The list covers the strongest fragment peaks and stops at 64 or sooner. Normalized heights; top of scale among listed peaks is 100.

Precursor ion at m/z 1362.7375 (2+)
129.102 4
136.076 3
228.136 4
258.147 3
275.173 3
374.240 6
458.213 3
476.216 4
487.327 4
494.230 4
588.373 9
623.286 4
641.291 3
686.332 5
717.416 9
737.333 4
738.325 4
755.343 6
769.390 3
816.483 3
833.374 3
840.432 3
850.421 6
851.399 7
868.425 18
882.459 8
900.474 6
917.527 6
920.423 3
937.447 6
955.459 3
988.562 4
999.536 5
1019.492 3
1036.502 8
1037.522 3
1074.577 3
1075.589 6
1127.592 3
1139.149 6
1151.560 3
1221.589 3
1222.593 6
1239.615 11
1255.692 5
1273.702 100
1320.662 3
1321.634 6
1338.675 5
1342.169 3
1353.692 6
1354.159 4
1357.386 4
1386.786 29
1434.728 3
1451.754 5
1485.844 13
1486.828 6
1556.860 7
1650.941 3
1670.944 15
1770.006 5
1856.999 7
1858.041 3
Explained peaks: 275.173 [y2 +QK], 374.240 [y3 +V], 487.327 [y4 +I], 588.373 [y5 +T], 717.416 [y6 +E], 816.483 [y7 +V], 917.527 [y8 +T], 988.562 [y9 +A], 1075.589 [y10 +S], 1273.702 [y12 +PT], 1386.786 [y13 +I], 1485.844 [y14 +V], 1556.860 [y15 +A], 1670.944 [y16 +N], 1770.006 [y17 +V], 1856.999 [y18 +S], 494.230 [b5], 641.291 [b6 +F], 755.343 [b7 +N], 868.425 [b8 +L], 955.459 [b9 +S], 1239.615 [b12 +VNA], 1338.675 [b13 +V], 1451.754 [b14 +I], 129.102 [y1-H2O], 258.147 [y2-NH3], 1255.692 [y12-H2O], 476.216 [b5-H2O], 623.286 [b6-H2O], 737.333 [b7-H2O], 850.421 [b8-H2O], 851.399 [b8-NH3], 937.447 [b9-H2O], 1036.502 [b10-H2O], 1151.560 [b11-NH3], 1221.589 [b12-H2O], 1222.593 [b12-NH3], 1320.662 [b13-H2O], 1321.634 [b13-NH3], 1434.728 [b14-NH3], 840.432 [a8], 228.136 [int. NL], 136.076 [immonium Y]
Proposed peptides:
  AYTSAFNLSVNAVIPTSATVETIVQK (prob. 99%)
Modifications: none
Mass error: +8.2 ppm
Explained intensity: 81%
Bond coverage: 19 of 25
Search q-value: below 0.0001
Protein match: Large ribosomal subunit protein uL10 (rpl10, Q6M0L1)
Precursor neutral mass: 2723.460 Da

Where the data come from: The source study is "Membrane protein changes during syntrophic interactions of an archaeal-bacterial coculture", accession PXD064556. Species in the dataset: Nitratidesulfovibrio vulgaris str. Hildenborough and Methanococcus maripaludis S2. Recorded for this sample: treatment: monoculture; material: whole cells; medium: CCMA medium, anaerobic, 37 °C; time: stationary phase. Digested with trypsin. Instrument = Orbitrap Exploris 480; fragmentation = HCD.